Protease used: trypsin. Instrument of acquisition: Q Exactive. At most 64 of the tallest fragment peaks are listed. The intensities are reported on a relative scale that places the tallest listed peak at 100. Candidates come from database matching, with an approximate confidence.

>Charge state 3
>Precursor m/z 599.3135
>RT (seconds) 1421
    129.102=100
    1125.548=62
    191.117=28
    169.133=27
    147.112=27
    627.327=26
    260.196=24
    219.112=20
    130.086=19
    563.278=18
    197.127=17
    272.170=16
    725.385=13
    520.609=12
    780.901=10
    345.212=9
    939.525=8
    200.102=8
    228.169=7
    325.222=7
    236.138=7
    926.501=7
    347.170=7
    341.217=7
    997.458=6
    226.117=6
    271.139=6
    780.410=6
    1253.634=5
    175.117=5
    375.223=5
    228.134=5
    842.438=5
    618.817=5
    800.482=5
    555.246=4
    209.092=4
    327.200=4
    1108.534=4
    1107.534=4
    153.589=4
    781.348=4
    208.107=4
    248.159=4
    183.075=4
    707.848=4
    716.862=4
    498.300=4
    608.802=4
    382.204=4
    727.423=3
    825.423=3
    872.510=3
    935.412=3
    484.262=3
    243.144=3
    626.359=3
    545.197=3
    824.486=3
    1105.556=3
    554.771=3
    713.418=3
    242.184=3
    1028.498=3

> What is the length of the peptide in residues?
The peptide is 16 residues long.

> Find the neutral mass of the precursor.
Taking the proton mass 1.00728 off the m/z and then multiplying by 3 gives 1794.919 Da.

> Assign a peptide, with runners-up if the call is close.
FAQPVKPGEDRPEPTK
Confidence in the match: 99%
Other candidates: none in contention

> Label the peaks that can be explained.
y1 147.112
y2 248.159
y3 345.212
y7 842.438
y9 1028.498
y10 1125.548
y10^2 563.278
y11 1253.634
y11^2 627.327
y13^2 725.385
b2 219.112
b3 347.170
b15^2 825.423
y1-H2O 129.102
y1-NH3 130.086
y3-H2O 327.200
y10-H2O 1107.534
y10-NH3 1108.534
y10-NH3^2 554.771
y11-NH3^2 618.817
y14-H2O^2 780.410
y14-NH3^2 780.901
a2 191.117
int(PV-CO) 169.133
int(PV) 197.127
int(AQ) 200.102
int(QP) 226.117
int(VK) 228.169
int(PVK) 325.222
int(PGEDR) 555.246

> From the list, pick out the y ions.
y1, y2, y3, y7, y9, y10, y11 and y13.

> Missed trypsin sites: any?
No site was missed.

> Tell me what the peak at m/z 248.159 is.
The annotation at m/z 248.159 is y2, which stands for the last 2 residues (TK), charge 1+.